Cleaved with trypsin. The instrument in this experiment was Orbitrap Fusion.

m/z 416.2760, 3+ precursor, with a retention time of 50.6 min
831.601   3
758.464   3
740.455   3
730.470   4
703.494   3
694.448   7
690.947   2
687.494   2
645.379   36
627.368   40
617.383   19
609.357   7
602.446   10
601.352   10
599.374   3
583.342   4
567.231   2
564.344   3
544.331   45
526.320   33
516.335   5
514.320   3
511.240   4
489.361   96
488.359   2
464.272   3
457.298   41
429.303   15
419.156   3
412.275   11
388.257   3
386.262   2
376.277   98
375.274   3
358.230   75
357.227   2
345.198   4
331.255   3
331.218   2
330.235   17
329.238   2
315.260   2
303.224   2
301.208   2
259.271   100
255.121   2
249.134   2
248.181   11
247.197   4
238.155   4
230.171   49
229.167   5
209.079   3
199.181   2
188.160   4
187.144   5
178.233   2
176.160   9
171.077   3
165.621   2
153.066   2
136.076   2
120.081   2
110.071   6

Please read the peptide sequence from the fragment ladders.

The precursor at m/z 416.2760 with charge 3+ has a neutral mass of 1245.806 Da.

We read the y series from the C-terminus, starting from water plus a proton (19.018):
y1 376.277: +357.259 = K(+229.16)
y2 489.361: +113.084 = L/I
y3 602.446: +113.085 = L/I
y4 703.494: +101.048 = T
Final y -> MH+: 543.32 = a gap that fits Q + W, after taking off the terminal +229.16 (order open)

b-ion series, N-terminus onward, starting at 1.007 (a proton):
b1 358.230: +357.223 = Q with the terminal +229.16
b2 457.298: +99.068 = V
b3 544.331: +87.033 = S
b4 645.379: +101.048 = T
b5 758.464: +113.085 = L/I
The last b ion falls 470.34 short of MH+ minus water, which corresponds to a gap that fits K(+229.16) + L/I (order open)

Matched peptide: (tmt)-QVSTILK(tmt). Calculated mass: 1245.806 Da. The masses do not tell L from I, so that choice is not read from the ladders.

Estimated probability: 0.99
Identified fragments: intact tag at 230.171, a1 at 330.235, b1 at 358.230, y1 at 376.277, a2 at 429.303, b2 at 457.298, y2 at 489.361, a3 at 516.335, b3-H2O at 526.320, b3 at 544.331, y3 at 602.446, a4 at 617.383, b4-H2O at 627.368, b4 at 645.379, y4 at 703.494, a5 at 730.470, b5-H2O at 740.455, b5 at 758.464